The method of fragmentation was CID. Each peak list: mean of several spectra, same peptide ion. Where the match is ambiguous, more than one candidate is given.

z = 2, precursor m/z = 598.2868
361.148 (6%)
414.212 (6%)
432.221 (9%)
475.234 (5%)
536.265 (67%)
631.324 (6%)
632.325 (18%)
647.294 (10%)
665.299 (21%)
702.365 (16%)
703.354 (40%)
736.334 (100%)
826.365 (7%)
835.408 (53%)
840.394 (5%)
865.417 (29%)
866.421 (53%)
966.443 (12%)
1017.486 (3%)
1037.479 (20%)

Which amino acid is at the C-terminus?
K, that is, lysine.

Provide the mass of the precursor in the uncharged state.
Subtract 1.00728 from the m/z and multiply the result by 2: 1194.559 Da.

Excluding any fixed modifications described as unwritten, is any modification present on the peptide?
No modifications to list.

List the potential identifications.
GTAMVAEPEYK
Estimated confidence: 99%

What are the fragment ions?
y4 = 536.265, y5 +E = 665.299, y6 +A = 736.334, y7 +V = 835.408, y8 +M = 966.443, y9 +A = 1037.479, b4 = 361.148, y5-H2O = 647.294

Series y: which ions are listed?
y4, y5, y6, y7, y8 and y9.

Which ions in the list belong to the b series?
b4.

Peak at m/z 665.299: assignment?
At m/z 665.299: y5, corresponding to the last 5 residues (EPEYK), charge 1+.

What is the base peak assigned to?
m/z 736.334 is labelled y6, which refers to the last 6 residues (AEPEYK), charge 1+.